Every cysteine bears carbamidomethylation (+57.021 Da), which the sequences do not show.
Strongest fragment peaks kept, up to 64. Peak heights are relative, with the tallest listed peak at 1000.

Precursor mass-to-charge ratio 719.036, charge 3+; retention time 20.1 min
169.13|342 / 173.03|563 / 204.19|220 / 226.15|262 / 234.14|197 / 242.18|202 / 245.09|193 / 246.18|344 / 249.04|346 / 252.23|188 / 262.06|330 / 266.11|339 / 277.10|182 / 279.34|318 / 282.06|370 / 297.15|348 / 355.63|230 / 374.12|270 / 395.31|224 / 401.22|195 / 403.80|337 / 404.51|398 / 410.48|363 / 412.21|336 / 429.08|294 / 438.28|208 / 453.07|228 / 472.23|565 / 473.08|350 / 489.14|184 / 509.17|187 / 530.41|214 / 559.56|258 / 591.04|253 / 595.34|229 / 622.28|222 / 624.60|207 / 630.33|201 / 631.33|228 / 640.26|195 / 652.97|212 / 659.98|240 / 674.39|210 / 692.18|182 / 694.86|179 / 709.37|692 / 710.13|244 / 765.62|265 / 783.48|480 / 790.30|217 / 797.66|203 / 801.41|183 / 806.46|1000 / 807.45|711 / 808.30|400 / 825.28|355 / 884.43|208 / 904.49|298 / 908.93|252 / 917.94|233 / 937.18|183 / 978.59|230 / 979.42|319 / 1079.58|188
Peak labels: y_2 = 246.18, y_4 = 472.23, y_8 = 904.49, b_2 = 226.15, b_3 = 297.15, b_4 = 410.48, b_5^2 = 279.34, b_7 = 783.48, b_10 = 1079.58, b_11^2 = 591.04, y_5-NH3 = 622.28, y_7-H3PO4 = 709.37, y_7-NH3 = 790.30, y_8-H3PO4 = 806.46, y_10-H3PO4 = 978.59
Best candidate: KPALFPEPAKTAPPAS(ph)PEAR
Assignment confidence: good
Theoretical neutral mass: 2154.0875 Da
Intensity explained: 31%
Cleavages seen: 10 of 19
Residues the ladder does not order: K1-P2, P6-E7, P8-K10, P13-S16, P17-E18, A19-R20

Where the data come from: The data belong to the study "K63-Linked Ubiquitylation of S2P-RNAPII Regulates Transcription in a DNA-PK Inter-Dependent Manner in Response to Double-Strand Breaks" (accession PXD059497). The origin of the sample is Homo sapiens. Recorded for this sample: strain: U2OS; material: cell lysate immunoprecipitate; treatment: neocarzinostatin; time: 2 h; antibody: S2P-RNAPII; extract: immunoprecipitation, on-bead digestion. Digestion of the proteins employed trypsin. Fragment spectra were generated by HCD and measured on Orbitrap Fusion Lumos. Fragments were measured at unit resolution, so match them within 0.5 m/z.